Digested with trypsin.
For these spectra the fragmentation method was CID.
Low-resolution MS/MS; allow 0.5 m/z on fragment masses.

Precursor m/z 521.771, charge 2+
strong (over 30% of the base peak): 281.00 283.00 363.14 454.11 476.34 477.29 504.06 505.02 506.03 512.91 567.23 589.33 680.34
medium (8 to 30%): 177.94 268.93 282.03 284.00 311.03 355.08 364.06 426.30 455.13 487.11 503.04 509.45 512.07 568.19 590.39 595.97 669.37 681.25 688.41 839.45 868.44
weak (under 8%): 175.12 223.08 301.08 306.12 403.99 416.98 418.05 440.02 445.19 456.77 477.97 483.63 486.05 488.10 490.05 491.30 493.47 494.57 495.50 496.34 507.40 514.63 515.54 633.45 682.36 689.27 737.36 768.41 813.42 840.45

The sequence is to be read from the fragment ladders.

With m/z 521.771 and charge 2+, the precursor has a neutral mass of 1041.527 Da.

The y ions, taken from the C-terminus, build up from water plus a proton (19.018):
y1 175.12: +156.10 = R
y2 306.12: +131.00 = M
y3 363.14: +57.02 = G
y4 476.34: +113.20 = L/I
y5 589.33: +112.99 = L/I
y6 688.41: +99.08 = V
Step from the final y ion to the whole peptide (MH+): 354.12 = an unresolved gap

The b-ion series, read from the N-terminus, with a start of 1.007 (one proton):
b(n) 355.08: +354.07 = an unresolved gap
b(n) 454.11: +99.03 = V
b(n) 567.23: +113.12 = L/I
b(n) 680.34: +113.11 = L/I
b(n) 737.36: +57.02 = G
b(n) 868.44: +131.08 = M
Delta (MH+ - H2O - last b): 156.08 = R

Together the steps give <gap 354.07>VLLGMR, with each open stretch written as its mass. L stands for leucine or isoleucine, which have the same mass.

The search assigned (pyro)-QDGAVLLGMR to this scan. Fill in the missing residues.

Gap 354.07 -> (pyro)-QDGA (354.118)
Its calculated mass is 1041.528 Da, and the precursor gives 1041.527.

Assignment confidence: 0.99
Fragment annotation: 175.12 is y(1) | 306.12 is y(2) | 363.14 is y(3) | 476.34 is y(4) | 589.33 is y(5) | 688.41 is y(6) | 355.08 is b(4) | 454.11 is b(5) | 567.23 is b(6) | 680.34 is b(7) | 737.36 is b(8) | 868.44 is b(9) | 512.91 is precursor-18^2 | 364.06 is y(3) M+1 | 455.13 is b(5) M+1 | 477.29 is y(4) M+1 | 568.19 is b(6) M+1 | 590.39 is y(5) M+1 | 681.25 is b(7) M+1 | 689.27 is y(6) M+1